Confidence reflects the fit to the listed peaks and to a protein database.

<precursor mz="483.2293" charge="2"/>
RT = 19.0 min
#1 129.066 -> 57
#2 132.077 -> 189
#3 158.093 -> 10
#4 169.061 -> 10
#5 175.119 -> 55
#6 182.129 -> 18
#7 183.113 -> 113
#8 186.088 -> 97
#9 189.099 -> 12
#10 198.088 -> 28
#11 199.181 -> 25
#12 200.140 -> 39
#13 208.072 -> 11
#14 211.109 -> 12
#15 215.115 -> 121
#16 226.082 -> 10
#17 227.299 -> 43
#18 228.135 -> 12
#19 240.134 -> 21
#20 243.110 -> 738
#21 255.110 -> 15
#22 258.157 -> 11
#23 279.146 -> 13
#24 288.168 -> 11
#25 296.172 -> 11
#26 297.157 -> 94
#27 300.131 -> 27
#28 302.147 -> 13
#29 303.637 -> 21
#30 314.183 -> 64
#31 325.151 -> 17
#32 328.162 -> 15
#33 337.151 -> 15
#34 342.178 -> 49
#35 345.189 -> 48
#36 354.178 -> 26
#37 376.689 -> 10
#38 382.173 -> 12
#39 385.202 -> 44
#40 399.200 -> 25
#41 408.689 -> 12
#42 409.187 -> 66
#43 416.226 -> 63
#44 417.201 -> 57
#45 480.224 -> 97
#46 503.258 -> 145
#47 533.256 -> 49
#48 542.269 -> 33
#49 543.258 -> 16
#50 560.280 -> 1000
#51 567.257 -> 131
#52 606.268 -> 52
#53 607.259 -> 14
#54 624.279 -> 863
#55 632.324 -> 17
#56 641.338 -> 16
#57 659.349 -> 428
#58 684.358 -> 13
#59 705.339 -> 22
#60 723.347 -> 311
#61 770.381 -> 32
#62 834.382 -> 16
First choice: GGQVGSASM(ox)R
Confidence: 99%
PTMs: oxidation on M9
Precursor mass error: +4.6 ppm
Bond coverage: 6 of 9
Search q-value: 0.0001
Ion assignments: y1 (175.119); y3 (409.187); y4 (480.224); y5 (567.257); y6 (624.279); y7 (723.347); b3 (243.110); b4 (342.178); b5 (399.200); y1-NH3 (158.093); y2-CH4SO (258.157); y3-CH4SO (345.189); y4-CH4SO (416.226); y5-CH4SO (503.258); y6-CH4SO (560.280); y6-H2O (606.268); y6-H2O²⁺ (303.637); y7-CH4SO (659.349); y7-H2O (705.339); y8-NH3 (834.382); y8-H2O²⁺ (417.201); b3-NH3 (226.082); b4-NH3 (325.151); b5-NH3 (382.173); a3 (215.115); a4 (314.183); internal GQ (186.088); internal QV-CO (200.140); internal QV (228.135)

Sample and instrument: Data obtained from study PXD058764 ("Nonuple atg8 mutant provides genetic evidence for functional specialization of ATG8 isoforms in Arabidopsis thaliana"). Sample origin: Arabidopsis thaliana. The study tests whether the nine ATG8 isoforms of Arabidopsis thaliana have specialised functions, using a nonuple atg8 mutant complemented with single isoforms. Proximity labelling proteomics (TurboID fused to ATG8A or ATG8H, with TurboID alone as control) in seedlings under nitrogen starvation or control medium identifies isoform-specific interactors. Conditions of this sample: strain: Col-0; material: seedlings, 7-day-old; extract: streptavidin pull-down of biotinylated proteins, on-bead trypsin digest. Digest: trypsin. Measured on Orbitrap Exploris 480 (HCD).